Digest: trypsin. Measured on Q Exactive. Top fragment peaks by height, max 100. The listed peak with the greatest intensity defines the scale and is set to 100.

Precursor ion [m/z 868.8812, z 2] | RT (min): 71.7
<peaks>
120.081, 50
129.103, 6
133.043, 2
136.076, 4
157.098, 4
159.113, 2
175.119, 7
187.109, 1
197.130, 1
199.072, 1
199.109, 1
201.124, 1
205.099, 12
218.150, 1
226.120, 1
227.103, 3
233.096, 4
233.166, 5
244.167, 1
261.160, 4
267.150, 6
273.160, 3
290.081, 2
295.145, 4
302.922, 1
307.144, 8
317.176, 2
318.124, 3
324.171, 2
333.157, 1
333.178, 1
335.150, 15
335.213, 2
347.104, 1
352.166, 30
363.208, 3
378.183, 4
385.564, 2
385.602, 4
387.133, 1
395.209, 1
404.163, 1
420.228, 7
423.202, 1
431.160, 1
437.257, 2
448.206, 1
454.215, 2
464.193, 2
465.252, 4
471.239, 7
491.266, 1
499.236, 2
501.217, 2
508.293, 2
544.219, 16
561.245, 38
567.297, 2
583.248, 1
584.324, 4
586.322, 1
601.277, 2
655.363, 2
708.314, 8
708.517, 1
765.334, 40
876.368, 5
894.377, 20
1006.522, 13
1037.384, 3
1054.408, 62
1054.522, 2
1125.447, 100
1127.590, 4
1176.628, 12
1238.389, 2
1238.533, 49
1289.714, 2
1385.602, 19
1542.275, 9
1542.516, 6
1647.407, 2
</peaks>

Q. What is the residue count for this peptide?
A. The peptide is 14 residues long.

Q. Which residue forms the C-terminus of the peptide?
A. Arginine (R).

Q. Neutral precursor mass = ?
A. 1735.748 Da, from (m/z − 1.00728) × 2.

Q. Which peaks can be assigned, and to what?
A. y9 1125.447, y8 1054.408, imm. F 120.081, y10 1238.533, y6 765.334, y4 561.245, b3 352.166, y7 894.377, y11 1385.602, y4-17 544.219, y2 335.150, b2 205.099, y5 708.314, a4 471.239, y1 175.119, int. FF-28 267.150, int. FL-28 233.166, y7-18 876.368, int. FL 261.160, int. FF 295.145, int. GFFL 465.252, y2-17 318.124, int. PE 227.103, y8-17 1037.384, y3 464.193, b4 499.236, a3 324.171, int. C[+57.0215]E 290.081, imm. C(cam) 133.043, int. PEC[+57.0215] 387.133, int. PE-28 199.109, int. C[+57.0215]EG 347.104

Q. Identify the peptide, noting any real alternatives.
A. FGFFLAC[+57.0215]EGFPEC[+57.0215]R [very strong]
Probable second peptide in the scan: TMESIGIGFQILDDAK [z=2] - y2 218.150, b2 233.096, y3 333.178, y4 448.206, y9 1006.522, y11 1176.628, y12 1289.714